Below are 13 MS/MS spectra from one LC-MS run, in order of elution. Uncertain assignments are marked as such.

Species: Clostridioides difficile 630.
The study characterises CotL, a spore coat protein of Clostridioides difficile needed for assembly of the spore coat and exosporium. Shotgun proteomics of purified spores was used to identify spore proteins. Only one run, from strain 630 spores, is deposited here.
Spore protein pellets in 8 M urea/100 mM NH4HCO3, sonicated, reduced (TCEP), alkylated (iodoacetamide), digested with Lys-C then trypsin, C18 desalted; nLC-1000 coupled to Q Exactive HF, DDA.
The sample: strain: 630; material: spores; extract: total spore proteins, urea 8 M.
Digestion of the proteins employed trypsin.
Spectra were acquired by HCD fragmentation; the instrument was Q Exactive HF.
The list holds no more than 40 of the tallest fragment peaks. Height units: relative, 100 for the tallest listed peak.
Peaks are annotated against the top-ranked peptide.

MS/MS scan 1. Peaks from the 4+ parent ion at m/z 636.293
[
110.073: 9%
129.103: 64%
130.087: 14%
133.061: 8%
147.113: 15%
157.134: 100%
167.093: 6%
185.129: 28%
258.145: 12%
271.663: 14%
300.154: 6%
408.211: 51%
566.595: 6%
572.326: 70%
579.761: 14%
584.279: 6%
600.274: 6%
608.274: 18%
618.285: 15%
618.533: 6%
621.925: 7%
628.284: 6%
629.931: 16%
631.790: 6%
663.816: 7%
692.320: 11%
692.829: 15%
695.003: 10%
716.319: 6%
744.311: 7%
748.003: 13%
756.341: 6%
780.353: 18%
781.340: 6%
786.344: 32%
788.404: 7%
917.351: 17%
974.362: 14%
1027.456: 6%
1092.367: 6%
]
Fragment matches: none made
Ranking: unassigned

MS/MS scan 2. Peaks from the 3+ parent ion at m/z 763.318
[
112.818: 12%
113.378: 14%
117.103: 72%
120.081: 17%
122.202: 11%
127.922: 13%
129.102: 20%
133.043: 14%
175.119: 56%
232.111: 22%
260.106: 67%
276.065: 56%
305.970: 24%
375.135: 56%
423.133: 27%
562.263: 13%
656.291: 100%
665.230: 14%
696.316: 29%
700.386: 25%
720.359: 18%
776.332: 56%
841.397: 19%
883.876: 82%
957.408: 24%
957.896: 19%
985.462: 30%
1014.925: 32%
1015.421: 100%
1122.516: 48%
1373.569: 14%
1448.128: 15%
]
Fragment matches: none made
Ranking: unknown

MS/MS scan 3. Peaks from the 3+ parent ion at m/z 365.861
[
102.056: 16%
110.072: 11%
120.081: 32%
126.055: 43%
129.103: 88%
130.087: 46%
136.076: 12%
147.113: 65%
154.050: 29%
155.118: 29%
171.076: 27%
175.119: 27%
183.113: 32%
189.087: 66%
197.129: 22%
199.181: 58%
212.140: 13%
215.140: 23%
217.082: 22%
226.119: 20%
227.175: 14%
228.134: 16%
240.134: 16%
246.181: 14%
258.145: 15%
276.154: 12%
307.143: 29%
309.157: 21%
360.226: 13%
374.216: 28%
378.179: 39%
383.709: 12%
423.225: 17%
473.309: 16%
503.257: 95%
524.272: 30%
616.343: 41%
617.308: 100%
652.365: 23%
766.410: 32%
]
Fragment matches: immonium E (102.056); immonium F (120.081); y1-H2O (129.103); y1-NH3 (130.087); y1 (147.113); a2 (189.087); b2 (217.082); y2-H2O (258.145); y2 (276.154); y6^2+ (383.709); y3 (423.225); y4 (524.272); y5 (652.365); y6 (766.410)
Ranking:
* SEINKTFEK (confidence 99%)
Intensity explained: 38%
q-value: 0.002
Protein match: Conjugative transposon protein Tn1549-like, CTn5-Orf2 (CD630_18460, Q187F5)
Residues the ladder does not order: S1-E2

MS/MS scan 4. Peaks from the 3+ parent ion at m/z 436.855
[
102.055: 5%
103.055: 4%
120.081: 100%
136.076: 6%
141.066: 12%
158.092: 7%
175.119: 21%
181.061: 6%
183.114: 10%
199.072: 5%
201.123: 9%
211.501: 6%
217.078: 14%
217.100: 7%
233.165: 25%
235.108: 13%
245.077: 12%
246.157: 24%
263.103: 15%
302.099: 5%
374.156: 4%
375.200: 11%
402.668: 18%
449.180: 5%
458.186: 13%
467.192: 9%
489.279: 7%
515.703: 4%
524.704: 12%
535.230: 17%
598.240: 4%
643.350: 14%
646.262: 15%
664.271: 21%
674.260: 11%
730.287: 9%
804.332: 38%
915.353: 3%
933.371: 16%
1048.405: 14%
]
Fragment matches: none made
Ranking: unassigned

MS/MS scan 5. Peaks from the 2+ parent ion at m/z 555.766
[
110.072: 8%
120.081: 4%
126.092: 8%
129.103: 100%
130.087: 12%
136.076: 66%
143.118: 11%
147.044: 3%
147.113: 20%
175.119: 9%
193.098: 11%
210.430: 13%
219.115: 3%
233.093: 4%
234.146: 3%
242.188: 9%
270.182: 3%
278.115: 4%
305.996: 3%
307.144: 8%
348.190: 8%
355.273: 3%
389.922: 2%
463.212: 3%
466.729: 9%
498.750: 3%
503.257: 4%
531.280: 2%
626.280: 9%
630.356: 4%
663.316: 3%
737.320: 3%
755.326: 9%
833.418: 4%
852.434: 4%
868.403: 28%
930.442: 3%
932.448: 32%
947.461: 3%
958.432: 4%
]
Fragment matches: none made
Ranking: unknown

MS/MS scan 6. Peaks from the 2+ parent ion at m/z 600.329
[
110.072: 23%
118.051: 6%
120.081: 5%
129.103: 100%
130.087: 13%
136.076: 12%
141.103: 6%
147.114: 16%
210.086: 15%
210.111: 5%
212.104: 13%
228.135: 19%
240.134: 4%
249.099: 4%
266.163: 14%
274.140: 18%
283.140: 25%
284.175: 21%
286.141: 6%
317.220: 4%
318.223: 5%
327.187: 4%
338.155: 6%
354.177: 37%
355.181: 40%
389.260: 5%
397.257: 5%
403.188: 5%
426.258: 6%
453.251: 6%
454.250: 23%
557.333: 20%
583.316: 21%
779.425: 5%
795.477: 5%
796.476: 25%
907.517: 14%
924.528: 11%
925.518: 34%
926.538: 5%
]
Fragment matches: none made
Ranking: no peptide assigned

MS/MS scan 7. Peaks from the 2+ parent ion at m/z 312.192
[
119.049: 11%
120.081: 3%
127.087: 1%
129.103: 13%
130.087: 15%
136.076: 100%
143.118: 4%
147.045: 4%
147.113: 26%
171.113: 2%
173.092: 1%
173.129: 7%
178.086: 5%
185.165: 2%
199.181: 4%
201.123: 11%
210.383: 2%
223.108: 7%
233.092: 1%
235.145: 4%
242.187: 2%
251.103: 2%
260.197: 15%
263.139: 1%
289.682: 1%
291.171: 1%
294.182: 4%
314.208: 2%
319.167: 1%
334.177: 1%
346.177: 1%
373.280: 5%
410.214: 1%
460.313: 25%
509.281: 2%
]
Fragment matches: none made
Ranking: unknown

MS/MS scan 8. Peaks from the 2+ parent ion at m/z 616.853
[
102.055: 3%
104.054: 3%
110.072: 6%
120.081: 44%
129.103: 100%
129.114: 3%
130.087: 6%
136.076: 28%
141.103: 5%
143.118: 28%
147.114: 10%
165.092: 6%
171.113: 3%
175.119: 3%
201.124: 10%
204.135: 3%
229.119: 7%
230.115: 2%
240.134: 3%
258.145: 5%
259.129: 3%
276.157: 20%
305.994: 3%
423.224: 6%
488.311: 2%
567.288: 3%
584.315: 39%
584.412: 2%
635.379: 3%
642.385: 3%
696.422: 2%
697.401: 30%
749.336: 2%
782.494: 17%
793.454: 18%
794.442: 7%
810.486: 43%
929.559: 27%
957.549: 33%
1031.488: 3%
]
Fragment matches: immonium E (102.055); immonium F (120.081); a1 (129.114); internal IG-CO (143.118); internal IG (171.113); internal DI-CO (201.124); internal DI (229.119); y2-H2O (258.145); y2-NH3 (259.129); y2 (276.157); y3 (423.224); b6-NH3 (567.288); b6 (584.315); b7 (697.401); a8 (782.494); b8-NH3 (793.454); b8 (810.486); a9 (929.559); b9 (957.549)
Ranking:
* RAIGADILFKE (confidence 85%)
* another sequence or form (confidence 15%)
Intensity explained: 63%
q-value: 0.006
Protein match: V-type ATP synthase subunit F (KRM00_000388, A0A9P4DBK7)
Residues the ladder does not order: R1-D6, K10-E11

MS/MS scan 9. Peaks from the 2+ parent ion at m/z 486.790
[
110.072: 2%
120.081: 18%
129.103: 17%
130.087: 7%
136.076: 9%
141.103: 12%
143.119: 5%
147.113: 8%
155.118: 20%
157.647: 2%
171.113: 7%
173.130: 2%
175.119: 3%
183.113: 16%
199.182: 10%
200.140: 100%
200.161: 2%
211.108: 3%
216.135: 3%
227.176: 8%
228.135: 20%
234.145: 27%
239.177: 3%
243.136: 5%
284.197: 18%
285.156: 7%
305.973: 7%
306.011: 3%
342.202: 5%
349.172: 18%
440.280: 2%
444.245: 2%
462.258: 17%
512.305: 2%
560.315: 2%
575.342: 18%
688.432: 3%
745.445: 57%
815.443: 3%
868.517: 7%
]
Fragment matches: y1-H2O (129.103); y1-NH3 (130.087); a1 (143.119); y1 (147.113); b2 (285.156); y4-H2O (444.245); y4 (462.258); y5 (575.342); y6 (688.432)
Ranking:
* K(ac)NILSVEK (confidence 45%)
* (ac)-KNILSVEK (confidence 40%)
* another sequence or form (confidence 15%)
Protein match: ABC transporter (ATP-binding protein) efflux of cationic peptides (yxdL, A0A069AJE1)

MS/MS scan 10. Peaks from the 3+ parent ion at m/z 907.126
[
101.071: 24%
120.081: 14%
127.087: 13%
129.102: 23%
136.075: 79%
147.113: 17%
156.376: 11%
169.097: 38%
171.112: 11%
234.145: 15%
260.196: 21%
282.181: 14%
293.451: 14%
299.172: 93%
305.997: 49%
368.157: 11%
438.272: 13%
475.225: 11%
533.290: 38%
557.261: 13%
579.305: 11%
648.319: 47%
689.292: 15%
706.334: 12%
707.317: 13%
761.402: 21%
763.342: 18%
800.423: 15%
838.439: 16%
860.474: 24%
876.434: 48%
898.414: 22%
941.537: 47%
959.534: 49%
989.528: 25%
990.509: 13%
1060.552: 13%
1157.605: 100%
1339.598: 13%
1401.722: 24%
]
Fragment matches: none made
Ranking: unknown

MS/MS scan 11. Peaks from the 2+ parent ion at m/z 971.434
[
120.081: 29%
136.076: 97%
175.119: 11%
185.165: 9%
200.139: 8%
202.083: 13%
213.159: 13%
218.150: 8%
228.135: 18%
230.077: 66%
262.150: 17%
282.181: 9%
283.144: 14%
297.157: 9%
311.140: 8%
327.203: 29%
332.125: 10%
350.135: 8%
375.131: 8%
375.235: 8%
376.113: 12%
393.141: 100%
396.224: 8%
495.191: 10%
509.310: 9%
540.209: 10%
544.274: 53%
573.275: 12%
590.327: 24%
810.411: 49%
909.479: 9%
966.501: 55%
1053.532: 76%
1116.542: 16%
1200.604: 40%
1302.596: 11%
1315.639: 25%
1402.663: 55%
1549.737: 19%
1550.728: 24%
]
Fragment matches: none made
Ranking: not identified

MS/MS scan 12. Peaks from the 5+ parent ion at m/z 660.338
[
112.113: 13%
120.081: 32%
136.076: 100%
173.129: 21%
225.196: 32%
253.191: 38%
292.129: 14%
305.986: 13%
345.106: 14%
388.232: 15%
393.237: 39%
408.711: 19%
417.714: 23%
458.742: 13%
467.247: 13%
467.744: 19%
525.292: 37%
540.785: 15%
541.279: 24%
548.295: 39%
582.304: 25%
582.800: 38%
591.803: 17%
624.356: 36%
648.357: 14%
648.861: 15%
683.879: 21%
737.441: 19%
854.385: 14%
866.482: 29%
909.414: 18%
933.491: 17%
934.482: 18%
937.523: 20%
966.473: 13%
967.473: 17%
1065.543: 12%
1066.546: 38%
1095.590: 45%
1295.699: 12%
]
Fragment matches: none made
Ranking: no confident match

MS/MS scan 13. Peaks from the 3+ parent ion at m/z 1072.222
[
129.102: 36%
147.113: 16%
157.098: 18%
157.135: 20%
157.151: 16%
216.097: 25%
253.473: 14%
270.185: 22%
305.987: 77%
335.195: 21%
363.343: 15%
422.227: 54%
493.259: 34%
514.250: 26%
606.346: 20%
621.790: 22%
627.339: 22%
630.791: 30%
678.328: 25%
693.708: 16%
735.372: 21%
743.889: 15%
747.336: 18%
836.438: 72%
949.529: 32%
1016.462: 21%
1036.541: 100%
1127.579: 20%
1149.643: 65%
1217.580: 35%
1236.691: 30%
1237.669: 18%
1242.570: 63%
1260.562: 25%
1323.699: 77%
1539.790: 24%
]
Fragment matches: none made
Ranking: none found